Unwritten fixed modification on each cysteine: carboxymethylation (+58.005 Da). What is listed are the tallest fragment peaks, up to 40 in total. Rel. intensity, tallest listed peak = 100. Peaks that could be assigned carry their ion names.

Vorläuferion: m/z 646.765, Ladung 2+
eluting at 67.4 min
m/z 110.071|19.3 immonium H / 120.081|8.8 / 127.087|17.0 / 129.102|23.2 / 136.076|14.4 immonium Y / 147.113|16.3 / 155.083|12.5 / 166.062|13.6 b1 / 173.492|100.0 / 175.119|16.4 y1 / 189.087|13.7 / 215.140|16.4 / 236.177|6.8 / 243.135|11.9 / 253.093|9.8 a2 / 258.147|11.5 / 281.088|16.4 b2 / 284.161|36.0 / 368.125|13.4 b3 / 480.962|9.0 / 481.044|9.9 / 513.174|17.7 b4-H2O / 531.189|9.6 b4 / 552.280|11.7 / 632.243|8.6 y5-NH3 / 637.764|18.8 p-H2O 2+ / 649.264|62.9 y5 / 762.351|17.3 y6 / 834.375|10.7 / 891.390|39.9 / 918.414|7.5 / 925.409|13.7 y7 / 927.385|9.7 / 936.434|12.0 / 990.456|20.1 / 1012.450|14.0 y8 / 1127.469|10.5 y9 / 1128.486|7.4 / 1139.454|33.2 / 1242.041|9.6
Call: [Formyl]-HDSYIPCSER
Posterior probability: 0.90
Mods: formylation on the N-terminus | Theoretical neutral mass: 1291.5139 Da | Organism: Homo sapiens | Order not fixed by the main ion series: P6-E9

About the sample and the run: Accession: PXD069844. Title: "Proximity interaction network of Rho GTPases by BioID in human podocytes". This one is from Homo sapiens. Recorded for this sample: material: immortalized podocytes, streptavidin pulldown; treatment: BioID bait Rac1; genotype: nucleotide-free mutant. Digested with trypsin. Instrument: Orbitrap Fusion.